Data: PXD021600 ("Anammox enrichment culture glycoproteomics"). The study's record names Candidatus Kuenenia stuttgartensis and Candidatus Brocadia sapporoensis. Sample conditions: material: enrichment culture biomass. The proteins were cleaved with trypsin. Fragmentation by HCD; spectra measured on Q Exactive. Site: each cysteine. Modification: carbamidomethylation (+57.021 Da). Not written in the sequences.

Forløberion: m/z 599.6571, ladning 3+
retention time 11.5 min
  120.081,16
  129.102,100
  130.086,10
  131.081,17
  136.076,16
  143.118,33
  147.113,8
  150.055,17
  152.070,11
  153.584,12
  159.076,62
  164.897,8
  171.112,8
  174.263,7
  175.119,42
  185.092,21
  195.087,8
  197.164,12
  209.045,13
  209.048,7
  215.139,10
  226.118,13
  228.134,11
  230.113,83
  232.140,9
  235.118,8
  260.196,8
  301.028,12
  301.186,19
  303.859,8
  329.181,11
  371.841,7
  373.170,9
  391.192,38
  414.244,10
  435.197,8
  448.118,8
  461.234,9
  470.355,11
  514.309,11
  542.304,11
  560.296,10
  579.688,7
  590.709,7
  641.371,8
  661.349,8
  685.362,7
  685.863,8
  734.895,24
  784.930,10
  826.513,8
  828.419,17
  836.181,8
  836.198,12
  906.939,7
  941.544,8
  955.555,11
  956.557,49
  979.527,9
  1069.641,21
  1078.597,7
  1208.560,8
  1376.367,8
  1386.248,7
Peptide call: TGAVVSGQIRPPKDSER 0.90
Error: -2.6 ppm
Share of listed intensity explained: 33%
Species: Kuenenia stuttgartiensis
Measured neutral mass: 1795.949 Da
Order not fixed by the main ion series: T1-G2, S6-R10, P11-D14, S15-E16
Peaks accounted for:
175.119 → y1 +R
391.192 → y3 +SE
828.419 → y7
685.362 → y12^2
734.895 → y13^2 +V
159.076 → b2 +TG
230.113 → b3 +A
329.181 → b4 +V
131.081 → a2
301.186 → a4
228.134 → internal GAV
685.863 → y12^2 isotope